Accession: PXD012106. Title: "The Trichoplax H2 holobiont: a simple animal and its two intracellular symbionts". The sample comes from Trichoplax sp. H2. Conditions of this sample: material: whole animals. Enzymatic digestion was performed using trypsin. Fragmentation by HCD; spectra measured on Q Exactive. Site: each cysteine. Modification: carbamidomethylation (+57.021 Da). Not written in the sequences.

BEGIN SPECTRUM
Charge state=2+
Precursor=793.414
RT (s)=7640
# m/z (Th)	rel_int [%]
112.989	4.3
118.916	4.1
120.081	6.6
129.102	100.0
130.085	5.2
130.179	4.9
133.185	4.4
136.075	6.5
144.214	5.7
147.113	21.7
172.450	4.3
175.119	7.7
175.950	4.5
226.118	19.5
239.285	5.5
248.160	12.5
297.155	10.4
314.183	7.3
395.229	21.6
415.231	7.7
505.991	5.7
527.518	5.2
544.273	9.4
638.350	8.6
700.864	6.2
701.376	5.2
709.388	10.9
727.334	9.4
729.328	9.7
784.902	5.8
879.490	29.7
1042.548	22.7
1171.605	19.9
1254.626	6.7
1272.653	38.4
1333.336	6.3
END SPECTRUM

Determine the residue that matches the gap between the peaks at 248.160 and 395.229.
The interval measures 147.069 and matches phenylalanine (F), residue mass 147.068.

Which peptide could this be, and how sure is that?
ANKTEYGLASGVFTK
How sure: 99%

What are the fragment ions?
imm. F 120.08, y1-H2O 129.10, y1-NH3 130.09, imm. Y 136.08, y1 147.11, y2 248.16, b3-NH3 297.16, b3 314.18, y3 395.23, b4 415.23, b5 544.27, y6 638.35, y13 2+ 700.86, y7 709.39, precursor-NH3 2+ 784.90, y9 879.49, y10 1042.55, y11 1171.61, y12-H2O 1254.63, y12 1272.65

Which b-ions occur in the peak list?
b3, b4 and b5.

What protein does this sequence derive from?
10-formyltetrahydrofolate dehydrogenase (TRIADDRAFT_37496, B3RUH8, Trichoplax adhaerens), residues 845 to 859.

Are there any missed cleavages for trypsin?
1, on the C-terminal side of K3.